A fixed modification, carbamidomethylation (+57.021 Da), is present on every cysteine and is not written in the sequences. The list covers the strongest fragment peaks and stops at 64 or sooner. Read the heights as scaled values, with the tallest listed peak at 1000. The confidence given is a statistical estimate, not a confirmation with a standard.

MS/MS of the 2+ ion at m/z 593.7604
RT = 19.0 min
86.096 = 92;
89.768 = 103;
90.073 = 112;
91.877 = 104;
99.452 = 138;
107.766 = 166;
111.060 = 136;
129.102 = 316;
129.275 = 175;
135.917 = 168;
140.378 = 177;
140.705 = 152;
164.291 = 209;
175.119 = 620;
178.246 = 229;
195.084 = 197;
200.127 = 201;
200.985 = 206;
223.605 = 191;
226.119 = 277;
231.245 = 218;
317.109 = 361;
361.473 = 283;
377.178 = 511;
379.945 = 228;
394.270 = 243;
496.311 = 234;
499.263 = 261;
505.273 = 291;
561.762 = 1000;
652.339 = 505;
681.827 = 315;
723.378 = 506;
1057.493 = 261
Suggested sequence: SNDM(ox)AFKSDR
Match confidence: 0.99
Molecular formula: C47H75N15O19S | Precursor error: -1.8 ppm | Intensity explained: 41% | Bond coverage: 6 of 9 | Order not fixed by the main ion series: S1-D3, S8-D9
Fragment annotation:
175.12 → y1
377.18 → y3
505.27 → y4
652.34 → y5
723.38 → y6
317.11 → b3
561.76 → prec-64(2+)

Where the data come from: Species: Prevotella intermedia ATCC 25611 = DSM 20706. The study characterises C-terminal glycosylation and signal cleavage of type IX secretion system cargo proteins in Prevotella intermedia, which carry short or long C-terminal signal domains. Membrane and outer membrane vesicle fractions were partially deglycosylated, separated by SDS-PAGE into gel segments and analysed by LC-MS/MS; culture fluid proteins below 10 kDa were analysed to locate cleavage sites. Proteins were proteolysed with trypsin. What were the spectra measured on? Orbitrap Fusion Lumos.